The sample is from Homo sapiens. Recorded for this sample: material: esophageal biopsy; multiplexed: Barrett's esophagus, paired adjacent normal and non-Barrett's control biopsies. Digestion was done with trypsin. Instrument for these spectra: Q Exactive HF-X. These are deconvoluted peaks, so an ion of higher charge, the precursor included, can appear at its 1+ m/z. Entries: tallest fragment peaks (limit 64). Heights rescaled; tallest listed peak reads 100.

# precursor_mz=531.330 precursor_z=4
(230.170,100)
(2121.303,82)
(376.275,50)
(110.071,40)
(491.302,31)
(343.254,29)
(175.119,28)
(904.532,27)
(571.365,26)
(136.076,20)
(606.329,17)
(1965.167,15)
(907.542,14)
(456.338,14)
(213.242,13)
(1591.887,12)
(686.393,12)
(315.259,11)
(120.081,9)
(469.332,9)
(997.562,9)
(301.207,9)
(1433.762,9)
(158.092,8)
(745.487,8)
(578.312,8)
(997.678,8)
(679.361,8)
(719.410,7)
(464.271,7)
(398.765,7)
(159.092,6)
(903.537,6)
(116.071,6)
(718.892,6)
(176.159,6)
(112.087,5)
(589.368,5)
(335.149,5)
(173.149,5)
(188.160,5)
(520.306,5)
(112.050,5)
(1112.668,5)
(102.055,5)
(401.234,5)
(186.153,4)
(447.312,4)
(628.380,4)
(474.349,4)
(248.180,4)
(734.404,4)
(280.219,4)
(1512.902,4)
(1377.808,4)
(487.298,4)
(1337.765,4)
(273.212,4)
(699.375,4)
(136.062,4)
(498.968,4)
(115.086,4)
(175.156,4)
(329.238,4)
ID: (tmt)-AYNTLIK(tmt)DK(tmt)VNR
Match confidence: 0.90
Modified residues: a TMT 6/10/11-plex tag on the N-terminus, a TMT 6/10/11-plex tag on K7 and a TMT 6/10/11-plex tag on K9 | Molecular formula: C87[13C]12H167N22[15N]3O25 | Share of listed intensity explained: 26% | Cleavages seen: 6 of 11 | From protein: Carnitine O-acetyltransferase (CRAT, P43155)
Interpreted peaks:
(230.170,100) [cleaved tag]
(2121.303,82) [n/a]
(376.275,50) [n/a]
(110.071,40) [n/a]
(491.302,31) [n/a]
(343.254,29) [n/a]
(175.119,28) [y1]
(904.532,27) [n/a]
(571.365,26) [n/a]
(136.076,20) [imm. Y]
(606.329,17) [n/a]
(1965.167,15) [n/a]
(907.542,14) [n/a]
(456.338,14) [n/a]
(213.242,13) [n/a]
(1591.887,12) [n/a]
(686.393,12) [n/a]
(315.259,11) [n/a]
(120.081,9) [n/a]
(469.332,9) [n/a]
(997.562,9) [n/a]
(301.207,9) [b1]
(1433.762,9) [n/a]
(158.092,8) [y1-NH3]
(745.487,8) [y4]
(578.312,8) [b3]
(997.678,8) [n/a]
(679.361,8) [b4]
(719.410,7) [n/a]
(464.271,7) [b2]
(398.765,7) [n/a]
(159.092,6) [n/a]
(903.537,6) [n/a]
(116.071,6) [n/a]
(718.892,6) [n/a]
(176.159,6) [n/a]
(112.087,5) [imm. R-NH3]
(589.368,5) [n/a]
(335.149,5) [n/a]
(173.149,5) [n/a]
(188.160,5) [n/a]
(520.306,5) [n/a]
(112.050,5) [n/a]
(1112.668,5) [n/a]
(102.055,5) [n/a]
(401.234,5) [n/a]
(186.153,4) [n/a]
(447.312,4) [n/a]
(628.380,4) [n/a]
(474.349,4) [n/a]
(248.180,4) [n/a]
(734.404,4) [n/a]
(280.219,4) [n/a]
(1512.902,4) [n/a]
(1377.808,4) [b8]
(487.298,4) [n/a]
(1337.765,4) [n/a]
(273.212,4) [a1]
(699.375,4) [n/a]
(136.062,4) [n/a]
(498.968,4) [n/a]
(115.086,4) [n/a]
(175.156,4) [n/a]
(329.238,4) [n/a]